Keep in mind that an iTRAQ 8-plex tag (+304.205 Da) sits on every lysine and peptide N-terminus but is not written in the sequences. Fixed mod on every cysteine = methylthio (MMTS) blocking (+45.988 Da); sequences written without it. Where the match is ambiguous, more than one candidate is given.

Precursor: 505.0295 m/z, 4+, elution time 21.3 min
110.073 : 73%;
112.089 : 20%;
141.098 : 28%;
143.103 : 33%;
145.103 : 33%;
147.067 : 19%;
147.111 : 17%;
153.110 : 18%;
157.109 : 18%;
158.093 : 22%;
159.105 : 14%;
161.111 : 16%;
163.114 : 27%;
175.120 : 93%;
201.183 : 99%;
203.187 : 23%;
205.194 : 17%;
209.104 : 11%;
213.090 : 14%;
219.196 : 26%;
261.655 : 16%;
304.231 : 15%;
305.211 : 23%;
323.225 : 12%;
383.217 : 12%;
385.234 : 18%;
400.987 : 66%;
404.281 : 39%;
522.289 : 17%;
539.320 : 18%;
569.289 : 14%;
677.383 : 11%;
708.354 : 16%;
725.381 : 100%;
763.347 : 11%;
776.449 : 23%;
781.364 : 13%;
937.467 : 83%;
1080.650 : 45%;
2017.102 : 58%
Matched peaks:
175.120  y1
539.320  y4
725.381  y6
937.467  y8
404.281  b1
1080.650  b4
157.109  y1-H2O
158.093  y1-NH3
385.234  y3-NH3
522.289  y4-NH3
708.354  y6-NH3
2017.102  precursor
209.104  internal-HA
677.383  internal-KED
110.073  immonium H
112.089  immonium R-NH3
305.211  tag ion
Candidates:
#1 VKEDPDGEHARR	90%
Modifications: only the fixed ones | Explained intensity: 54% | From protein: Heterogeneous nuclear ribonucleoprotein M (HNRNPM, P52272) | Residues: 144-155 | Species: Homo sapiens | Precursor neutral mass: 2016.089 Da | Order taken from the database: K2-D4, P5-D6, G7-E8, H9-R11

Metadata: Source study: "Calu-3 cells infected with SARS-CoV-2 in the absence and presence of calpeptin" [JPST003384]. The sample comes from Homo sapiens. The sample: strain: Calu-3; material: cells. The digesting enzyme was trypsin. Acquisition instrument: TripleTOF 5600.